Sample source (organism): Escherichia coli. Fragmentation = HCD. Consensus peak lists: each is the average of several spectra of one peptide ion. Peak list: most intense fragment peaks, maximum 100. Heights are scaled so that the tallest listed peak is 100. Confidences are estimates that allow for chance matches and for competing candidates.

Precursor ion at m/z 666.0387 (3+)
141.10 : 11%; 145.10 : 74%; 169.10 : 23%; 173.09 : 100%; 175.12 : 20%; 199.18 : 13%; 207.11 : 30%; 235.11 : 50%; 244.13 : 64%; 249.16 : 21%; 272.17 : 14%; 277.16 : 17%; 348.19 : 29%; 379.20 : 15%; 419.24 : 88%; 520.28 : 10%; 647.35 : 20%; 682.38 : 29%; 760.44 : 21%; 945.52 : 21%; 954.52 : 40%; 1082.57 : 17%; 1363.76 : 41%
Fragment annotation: int PA-CO at 141.10 | a2+ at 145.10 | int PA at 169.10 | b2+ at 173.09 | y1+ at 175.12 | int AY-CO at 207.11 | int AY at 235.11 | b3+ at 244.13 | int YL-CO at 249.16 | y2+ at 272.17 | int YL at 277.16 | int AYL at 348.19 | y3+ at 419.24 | b5+ at 520.28 | y5+ at 647.35 | y11++ at 682.38 | y6+ at 760.44 | y7+ at 954.52 | y8+ at 1082.57 | y11+ at 1363.76
Sequence: TAAYLLPALQH[+57.0215]LLDFPR (prob. 0.99)
Elemental formula: C94H146N24O24 | Calculated mass: 1995.0942 Da | Bond coverage: 11 of 16 | Protein match: ATP-dependent RNA helicase SrmB (srmB, P21507) | Position in protein: 55-71 | Taxon: Escherichia coli | Order not shown by the fragments: T1-A2, Y4-L5, P7-L9, L13-D14